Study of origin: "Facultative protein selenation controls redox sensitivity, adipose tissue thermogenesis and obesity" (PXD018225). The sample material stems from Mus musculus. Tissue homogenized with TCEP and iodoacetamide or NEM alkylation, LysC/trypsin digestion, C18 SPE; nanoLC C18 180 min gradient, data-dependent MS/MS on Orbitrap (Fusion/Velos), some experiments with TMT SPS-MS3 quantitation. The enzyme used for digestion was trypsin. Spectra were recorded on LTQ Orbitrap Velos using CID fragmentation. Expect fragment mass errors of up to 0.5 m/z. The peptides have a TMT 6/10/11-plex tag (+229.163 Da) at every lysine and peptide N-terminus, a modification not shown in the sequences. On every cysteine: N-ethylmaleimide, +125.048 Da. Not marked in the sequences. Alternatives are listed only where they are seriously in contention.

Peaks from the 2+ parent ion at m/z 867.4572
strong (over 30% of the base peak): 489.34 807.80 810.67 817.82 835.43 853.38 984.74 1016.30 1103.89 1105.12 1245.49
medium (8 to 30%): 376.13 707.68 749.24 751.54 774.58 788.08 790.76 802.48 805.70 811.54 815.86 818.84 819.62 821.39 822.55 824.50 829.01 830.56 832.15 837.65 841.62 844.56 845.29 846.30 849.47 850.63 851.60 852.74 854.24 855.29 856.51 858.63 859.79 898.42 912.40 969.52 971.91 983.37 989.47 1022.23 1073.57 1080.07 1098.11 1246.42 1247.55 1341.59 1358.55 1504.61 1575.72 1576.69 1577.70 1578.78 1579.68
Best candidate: YCQYAFDLK
Estimated probability: 0.99
Elemental formula: C76[13C]8H122N14[15N]2O21S; Matched intensity: 23%
Fragment ions:
489.34: y2 +LK
751.54: y4 +FD
822.55: y5 +A
1341.59: y8 +CQY
749.24: b3 +YCQ
912.40: b4 +Y
983.37: b5 +A
1245.49: b7 +FD
1358.55: b8 +L
376.13: y1 or y4^2+
858.63: prec-H2O^2+
1246.42: b7 13C